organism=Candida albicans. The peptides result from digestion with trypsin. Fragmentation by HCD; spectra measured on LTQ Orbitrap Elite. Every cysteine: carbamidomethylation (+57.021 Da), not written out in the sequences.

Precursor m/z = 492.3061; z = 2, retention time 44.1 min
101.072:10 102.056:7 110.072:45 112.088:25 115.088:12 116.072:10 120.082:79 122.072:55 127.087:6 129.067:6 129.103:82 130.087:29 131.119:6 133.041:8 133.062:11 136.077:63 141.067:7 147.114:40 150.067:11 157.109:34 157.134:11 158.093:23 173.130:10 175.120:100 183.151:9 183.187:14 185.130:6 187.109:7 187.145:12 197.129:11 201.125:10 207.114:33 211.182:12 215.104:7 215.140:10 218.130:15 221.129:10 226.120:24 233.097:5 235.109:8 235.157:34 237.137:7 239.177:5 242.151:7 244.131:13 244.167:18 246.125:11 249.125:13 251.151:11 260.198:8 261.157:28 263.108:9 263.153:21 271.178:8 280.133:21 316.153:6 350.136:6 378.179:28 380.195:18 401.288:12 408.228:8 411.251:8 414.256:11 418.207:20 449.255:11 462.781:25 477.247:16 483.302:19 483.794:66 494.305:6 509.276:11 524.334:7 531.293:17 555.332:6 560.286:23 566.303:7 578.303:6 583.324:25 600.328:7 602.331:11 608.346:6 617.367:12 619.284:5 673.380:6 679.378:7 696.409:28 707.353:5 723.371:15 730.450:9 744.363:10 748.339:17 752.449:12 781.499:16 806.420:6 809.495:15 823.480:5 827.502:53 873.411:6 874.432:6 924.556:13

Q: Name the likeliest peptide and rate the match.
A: RPISELIR (near certain, 99%)

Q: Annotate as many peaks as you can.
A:
imm. E	102.056
imm. R-NH3	112.088
y1-H2O	157.109
y1-NH3	158.093
y1	175.120
b2-NH3	237.137
y2-NH3	271.178
y3	401.288
y7 2+	414.256
parent-H2O 2+	483.302
parent-NH3 2+	483.794
a5	555.332
b5-NH3	566.303
b5	583.324
y5	617.367
b6-NH3	679.378
b6	696.409
y6	730.450
a7	781.499
b7	809.495
y7	827.502

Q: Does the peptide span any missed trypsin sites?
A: The peptide contains none.